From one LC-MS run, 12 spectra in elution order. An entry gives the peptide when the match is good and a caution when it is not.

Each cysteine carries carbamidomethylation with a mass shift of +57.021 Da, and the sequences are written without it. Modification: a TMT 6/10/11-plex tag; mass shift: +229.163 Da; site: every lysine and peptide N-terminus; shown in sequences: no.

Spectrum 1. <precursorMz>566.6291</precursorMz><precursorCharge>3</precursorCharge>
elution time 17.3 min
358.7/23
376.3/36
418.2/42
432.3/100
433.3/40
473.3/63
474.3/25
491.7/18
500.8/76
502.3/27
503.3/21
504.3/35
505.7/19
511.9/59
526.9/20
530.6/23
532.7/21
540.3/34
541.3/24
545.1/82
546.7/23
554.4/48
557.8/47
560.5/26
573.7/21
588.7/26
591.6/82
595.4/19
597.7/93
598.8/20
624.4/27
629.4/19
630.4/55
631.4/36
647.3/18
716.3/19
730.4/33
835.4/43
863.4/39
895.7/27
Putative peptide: SDHFM(ox)PFSAGK
How sure: almost certain
Mods: oxidation on M5
Chemical formula: C71[13C]8H118N16[15N]2O21S
Calculated mass: 1696.8649 Da
Order taken from the database: S1-F4, P6-F7
Matched peaks: 432.3 is b2 or b5 2+; 597.7 is b8 2+; 591.6 is y4; 554.4 is b7 2+; 835.4 is y6; 418.2 is y6 2+; 433.3 is y2; 863.4 is b5; 376.3 is y1; 504.3 is y3; 624.4 is b9-H2O 2+; 358.7 is b4 2+; 716.3 is b4; 491.7 is y7 2+

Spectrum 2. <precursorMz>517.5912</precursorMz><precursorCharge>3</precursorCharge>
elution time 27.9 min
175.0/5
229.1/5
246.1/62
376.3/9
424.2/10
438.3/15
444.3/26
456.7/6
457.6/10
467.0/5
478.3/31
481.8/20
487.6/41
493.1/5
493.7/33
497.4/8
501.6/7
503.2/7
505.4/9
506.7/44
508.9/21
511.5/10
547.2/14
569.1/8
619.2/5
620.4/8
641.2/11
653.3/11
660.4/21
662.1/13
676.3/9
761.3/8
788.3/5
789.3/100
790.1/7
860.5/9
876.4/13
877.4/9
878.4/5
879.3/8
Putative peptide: no peptide assigned

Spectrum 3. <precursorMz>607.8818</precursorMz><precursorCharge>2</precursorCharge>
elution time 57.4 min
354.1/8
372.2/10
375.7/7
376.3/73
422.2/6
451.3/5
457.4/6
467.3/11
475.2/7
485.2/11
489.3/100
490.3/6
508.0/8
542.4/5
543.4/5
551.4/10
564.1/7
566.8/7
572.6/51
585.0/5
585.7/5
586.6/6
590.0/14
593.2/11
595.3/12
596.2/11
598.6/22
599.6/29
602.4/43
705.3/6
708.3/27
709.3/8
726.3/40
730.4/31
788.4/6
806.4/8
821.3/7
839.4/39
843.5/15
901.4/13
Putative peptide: unidentified

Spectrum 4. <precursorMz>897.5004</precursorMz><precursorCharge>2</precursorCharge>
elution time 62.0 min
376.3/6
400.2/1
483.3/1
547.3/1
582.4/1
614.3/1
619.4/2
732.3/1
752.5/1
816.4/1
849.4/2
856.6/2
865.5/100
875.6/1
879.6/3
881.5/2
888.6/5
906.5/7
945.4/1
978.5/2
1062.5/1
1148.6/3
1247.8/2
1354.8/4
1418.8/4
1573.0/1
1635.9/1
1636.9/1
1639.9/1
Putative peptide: GLM(ox)VGIEMVQDK
How sure: highly likely
Mods: oxidation on M3
Chemical formula: C72[13C]8H138N16[15N]2O23S2
Calculated mass: 1792.9833 Da
Order taken from the database: G1-L2, G5-E7, M8-V9, Q10-D11
Matched peaks: 376.3 is y1; 888.6 is parent-H2O 2+; 1418.8 is b11; 1148.6 is y8; 849.4 is y5; 619.4 is y3; 547.3 is b3; 400.2 is b2; 945.4 is b7

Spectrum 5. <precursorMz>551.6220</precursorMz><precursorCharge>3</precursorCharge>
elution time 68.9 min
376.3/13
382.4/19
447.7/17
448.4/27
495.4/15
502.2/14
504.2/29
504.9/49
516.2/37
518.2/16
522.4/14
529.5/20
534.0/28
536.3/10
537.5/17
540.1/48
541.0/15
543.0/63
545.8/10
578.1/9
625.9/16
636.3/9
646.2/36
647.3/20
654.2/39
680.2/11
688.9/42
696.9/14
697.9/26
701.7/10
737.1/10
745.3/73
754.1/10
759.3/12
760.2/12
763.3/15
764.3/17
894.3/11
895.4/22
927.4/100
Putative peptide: EYLQMLQNGSLQ
How sure: highly likely
Mods: only the fixed ones
Chemical formula: C69[13C]4H118N17[15N]O23S
Calculated mass: 1651.8442 Da
Order taken from the database: E1-Y2, L3-Q4, N8-G9, S10-L11
Matched peaks: 745.3 is b4-H2O or b11-H2O 2+; 654.2 is b9 2+; 646.2 is y6; 504.2 is b6 2+ or b2-H2O; 647.3 is y6 iso1; 518.2 is y5; 495.4 is b6-H2O 2+; 763.3 is b4; 522.4 is b2; 759.3 is y7; 894.3 is b5; 545.8 is parent-H2O 3+; 754.1 is b11 2+

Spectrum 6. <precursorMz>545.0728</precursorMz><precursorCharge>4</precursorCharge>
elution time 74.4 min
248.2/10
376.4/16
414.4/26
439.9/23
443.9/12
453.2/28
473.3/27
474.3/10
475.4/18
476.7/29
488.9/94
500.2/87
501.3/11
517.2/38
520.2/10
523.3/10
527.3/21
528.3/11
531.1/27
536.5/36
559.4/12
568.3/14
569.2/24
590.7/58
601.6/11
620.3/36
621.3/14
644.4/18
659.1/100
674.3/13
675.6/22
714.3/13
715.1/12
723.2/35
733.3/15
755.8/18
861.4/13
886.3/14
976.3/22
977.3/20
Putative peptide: none found

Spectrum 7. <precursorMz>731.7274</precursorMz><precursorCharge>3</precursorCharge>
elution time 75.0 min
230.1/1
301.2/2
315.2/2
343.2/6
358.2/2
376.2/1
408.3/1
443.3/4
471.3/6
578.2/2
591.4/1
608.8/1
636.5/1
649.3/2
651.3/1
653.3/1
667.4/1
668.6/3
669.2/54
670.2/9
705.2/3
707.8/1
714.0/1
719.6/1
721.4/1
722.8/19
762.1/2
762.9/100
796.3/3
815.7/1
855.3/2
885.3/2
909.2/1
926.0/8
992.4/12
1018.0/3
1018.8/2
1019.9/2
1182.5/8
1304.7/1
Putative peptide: LPGRPLQAFEADPFYSR
How sure: highly likely
Mods: only the fixed ones
Chemical formula: C99[13C]4H154N25[15N]O27
Calculated mass: 2192.1581 Da
Order taken from the database: P2-P5, L6-A11, P13-F14, Y15-R17
Matched peaks: 762.9 is b12 2+; 669.2 is y5; 722.8 is y12 2+; 670.2 is y5 iso1; 926.0 is y16 2+; 343.2 is b1; 705.2 is b11 2+; 885.3 is b14 2+

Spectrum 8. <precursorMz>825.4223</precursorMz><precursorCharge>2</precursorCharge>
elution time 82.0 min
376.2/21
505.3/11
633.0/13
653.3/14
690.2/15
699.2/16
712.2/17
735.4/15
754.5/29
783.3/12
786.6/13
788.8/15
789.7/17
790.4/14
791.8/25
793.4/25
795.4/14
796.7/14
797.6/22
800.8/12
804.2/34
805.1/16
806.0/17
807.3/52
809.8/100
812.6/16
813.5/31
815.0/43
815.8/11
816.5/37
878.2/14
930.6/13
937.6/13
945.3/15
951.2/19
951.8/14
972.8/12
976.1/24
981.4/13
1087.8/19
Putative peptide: not identified

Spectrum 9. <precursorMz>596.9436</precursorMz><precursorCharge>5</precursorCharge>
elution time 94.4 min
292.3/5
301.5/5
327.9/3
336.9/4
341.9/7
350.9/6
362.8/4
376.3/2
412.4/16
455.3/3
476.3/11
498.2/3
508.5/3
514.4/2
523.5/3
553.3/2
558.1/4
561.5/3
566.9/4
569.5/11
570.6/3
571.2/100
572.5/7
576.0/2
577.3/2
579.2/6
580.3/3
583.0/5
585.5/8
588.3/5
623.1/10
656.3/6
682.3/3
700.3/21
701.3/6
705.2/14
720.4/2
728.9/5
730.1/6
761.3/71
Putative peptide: no peptide assigned

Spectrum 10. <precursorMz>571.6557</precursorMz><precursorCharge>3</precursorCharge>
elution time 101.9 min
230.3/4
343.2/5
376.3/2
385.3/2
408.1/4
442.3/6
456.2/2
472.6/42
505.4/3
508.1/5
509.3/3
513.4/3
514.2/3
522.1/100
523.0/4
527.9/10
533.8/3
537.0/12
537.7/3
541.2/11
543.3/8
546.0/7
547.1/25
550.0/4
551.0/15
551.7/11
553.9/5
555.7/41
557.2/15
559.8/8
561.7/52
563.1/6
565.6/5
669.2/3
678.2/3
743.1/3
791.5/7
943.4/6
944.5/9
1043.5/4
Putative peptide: unknown

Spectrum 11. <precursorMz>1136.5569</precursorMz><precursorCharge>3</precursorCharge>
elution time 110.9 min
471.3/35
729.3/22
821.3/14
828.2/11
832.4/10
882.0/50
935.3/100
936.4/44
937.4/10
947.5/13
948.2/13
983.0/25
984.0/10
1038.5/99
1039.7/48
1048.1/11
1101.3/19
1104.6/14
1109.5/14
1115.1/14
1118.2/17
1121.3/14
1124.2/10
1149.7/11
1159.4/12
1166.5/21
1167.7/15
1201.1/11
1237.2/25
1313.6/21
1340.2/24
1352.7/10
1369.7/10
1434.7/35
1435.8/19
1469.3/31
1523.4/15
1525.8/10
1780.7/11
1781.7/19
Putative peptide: unknown

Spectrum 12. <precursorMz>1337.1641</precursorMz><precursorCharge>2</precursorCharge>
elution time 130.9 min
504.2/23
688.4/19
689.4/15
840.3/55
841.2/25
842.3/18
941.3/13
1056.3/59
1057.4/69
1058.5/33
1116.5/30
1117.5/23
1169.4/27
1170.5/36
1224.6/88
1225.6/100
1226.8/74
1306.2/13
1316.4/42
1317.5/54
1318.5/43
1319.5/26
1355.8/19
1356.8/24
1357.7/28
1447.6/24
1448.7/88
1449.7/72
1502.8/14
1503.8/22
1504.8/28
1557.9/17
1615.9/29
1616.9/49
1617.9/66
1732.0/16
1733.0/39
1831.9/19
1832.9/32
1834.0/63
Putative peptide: no confident match

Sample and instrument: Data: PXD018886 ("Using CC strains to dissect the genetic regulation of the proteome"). Organism of origin: Mus musculus. enzyme=trypsin. The fragmentation method was CID, and the measurements were made on Orbitrap Fusion Lumos. Fragments were measured at unit resolution, so match them within 0.5 m/z.